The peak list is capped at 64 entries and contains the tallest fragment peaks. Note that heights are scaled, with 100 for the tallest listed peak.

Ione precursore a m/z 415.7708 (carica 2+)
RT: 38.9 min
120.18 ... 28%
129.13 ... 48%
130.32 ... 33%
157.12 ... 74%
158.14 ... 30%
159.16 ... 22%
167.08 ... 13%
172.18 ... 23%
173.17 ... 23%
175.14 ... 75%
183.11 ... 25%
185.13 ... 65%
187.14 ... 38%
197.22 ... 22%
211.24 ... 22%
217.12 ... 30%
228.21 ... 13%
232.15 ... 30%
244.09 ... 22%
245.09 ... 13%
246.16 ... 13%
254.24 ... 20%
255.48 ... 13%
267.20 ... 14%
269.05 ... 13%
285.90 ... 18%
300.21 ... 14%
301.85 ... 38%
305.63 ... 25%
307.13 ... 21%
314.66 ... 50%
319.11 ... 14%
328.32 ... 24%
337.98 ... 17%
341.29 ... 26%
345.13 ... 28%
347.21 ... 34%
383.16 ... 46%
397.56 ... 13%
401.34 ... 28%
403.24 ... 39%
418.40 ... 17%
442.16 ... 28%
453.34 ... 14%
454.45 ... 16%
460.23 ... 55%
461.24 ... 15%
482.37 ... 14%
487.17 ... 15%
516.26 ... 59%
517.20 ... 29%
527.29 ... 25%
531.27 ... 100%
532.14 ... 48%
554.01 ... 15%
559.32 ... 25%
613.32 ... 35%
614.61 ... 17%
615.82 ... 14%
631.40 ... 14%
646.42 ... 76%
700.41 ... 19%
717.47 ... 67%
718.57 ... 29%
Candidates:
1. IASVLTVK (99%)
Mods: none
Molecular formula: C38H71N9O11
Calculated mass: 829.5273 Da
Mass error: -0.3 ppm
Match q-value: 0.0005
Order taken from the database: V7-K8
Marked peaks: 129.13 y1-H2O+, 157.12 a2+, 167.08 b2-H2O+, 185.13 b2+, 228.21 y2-H2O+, 244.09 a3+, 246.16 y2+, 254.24 b3-H2O+, 347.21 y3+, 460.23 y4+, 461.24 y4+ 13C, 559.32 y5+, 646.42 y6+, 700.41 y7-NH3+, 717.47 y7+, 718.57 y7+ 13C

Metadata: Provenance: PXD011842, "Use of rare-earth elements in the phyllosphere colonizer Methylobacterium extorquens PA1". Organism of origin: Methylorubrum extorquens PA1. enzyme=trypsin. Recorded with HCD fragmentation (instrument: Orbitrap Fusion). Expect fragment mass errors of up to 0.5 m/z.